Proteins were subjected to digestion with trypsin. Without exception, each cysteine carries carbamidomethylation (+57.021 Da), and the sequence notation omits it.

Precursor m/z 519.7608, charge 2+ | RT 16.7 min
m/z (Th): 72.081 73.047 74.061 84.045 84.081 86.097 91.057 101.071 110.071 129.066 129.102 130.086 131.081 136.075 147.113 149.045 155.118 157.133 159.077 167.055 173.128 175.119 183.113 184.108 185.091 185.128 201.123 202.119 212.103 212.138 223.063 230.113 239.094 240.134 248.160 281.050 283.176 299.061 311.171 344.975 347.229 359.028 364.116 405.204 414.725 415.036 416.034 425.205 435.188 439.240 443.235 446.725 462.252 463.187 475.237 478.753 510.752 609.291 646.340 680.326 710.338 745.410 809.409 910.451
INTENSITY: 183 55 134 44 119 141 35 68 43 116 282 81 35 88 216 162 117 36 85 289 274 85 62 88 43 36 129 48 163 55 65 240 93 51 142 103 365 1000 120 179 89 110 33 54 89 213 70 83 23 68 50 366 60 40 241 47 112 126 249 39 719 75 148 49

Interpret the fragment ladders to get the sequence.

The neutral mass is 1037.507 Da for the 2+ precursor at m/z 519.7608.

The y series goes from the C-terminus, and its starting value is water plus a proton (19.018):
y1 147.113: +128.095 = K
y2 248.160: +101.047 = T
y3 347.229: +99.069 = V
y4 462.252: +115.023 = D
y5 609.291: +147.039 = M(+15.99)
y6 710.338: +101.047 = T
y7 809.409: +99.071 = V
y8 910.451: +101.042 = T
From the final y ion to the whole peptide (MH+): 128.06 = possibly Q, or A + G (order not shown)

Here is the b series, read from the N-terminus and starting from a proton (1.007):
b ion 129.066: +128.059 = possibly Q, or A + G (order not shown)
b ion 230.113: +101.047 = T

Combined: [gap 128.059]TVTM(+15.99)DVTK. These steps give only the mass of each gap.

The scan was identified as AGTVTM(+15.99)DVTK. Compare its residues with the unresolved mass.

The gap of 128.059 is AG, calculated 128.059.
Whole peptide: calculated 1037.506 Da, measured 1037.507.

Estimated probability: 0.99
Fragment assignments:
72.08	immonium V
74.06	immonium T
84.08	immonium K-NH3
101.07	a2
129.07	b2
129.10	y1-H2O
130.09	y1-NH3
147.11	y1
202.12	a3
212.10	b3-H2O
230.11	b3
248.16	y2
311.17	b4-H2O
347.23	y3
364.12	internal TM(+15.99)D
405.20	y7(2+)
446.73	y8-H2O(2+)
462.25	y4
463.19	internal VTM(+15.99)D
475.24	y9-H2O(2+)
510.75	p-H2O(2+)
609.29	y5
646.34	y6-CH4SO
710.34	y6
745.41	y7-CH4SO
809.41	y7
910.45	y8